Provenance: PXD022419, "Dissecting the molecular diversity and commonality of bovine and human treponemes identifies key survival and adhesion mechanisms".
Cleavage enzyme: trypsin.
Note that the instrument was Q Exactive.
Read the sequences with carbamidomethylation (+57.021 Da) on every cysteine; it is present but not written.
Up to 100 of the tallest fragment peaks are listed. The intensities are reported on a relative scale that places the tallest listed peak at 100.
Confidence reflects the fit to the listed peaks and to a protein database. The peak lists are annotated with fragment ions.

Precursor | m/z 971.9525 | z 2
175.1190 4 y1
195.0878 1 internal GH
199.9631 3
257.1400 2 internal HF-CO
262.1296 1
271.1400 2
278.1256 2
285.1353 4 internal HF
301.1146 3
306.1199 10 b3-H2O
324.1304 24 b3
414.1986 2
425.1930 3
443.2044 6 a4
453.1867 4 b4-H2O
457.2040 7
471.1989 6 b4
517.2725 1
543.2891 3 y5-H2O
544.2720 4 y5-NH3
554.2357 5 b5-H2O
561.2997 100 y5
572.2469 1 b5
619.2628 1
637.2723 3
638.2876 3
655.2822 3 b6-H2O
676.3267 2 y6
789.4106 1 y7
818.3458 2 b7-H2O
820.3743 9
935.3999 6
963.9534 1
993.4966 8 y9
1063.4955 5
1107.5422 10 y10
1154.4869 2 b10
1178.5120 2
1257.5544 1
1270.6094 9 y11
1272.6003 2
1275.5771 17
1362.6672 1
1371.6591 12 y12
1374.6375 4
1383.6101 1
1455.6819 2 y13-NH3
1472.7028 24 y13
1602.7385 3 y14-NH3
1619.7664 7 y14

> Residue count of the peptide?
It has 17 residues.

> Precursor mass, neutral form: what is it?
By the relation M = (m/z − 1.00728) × 2, M is 1941.890 Da.

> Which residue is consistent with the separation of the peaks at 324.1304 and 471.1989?
The difference is 147.0685, which corresponds to phenylalanine (F), residue mass 147.0684.

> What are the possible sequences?
EGHFTTYNGFLDPSTTR
Probability: 0.99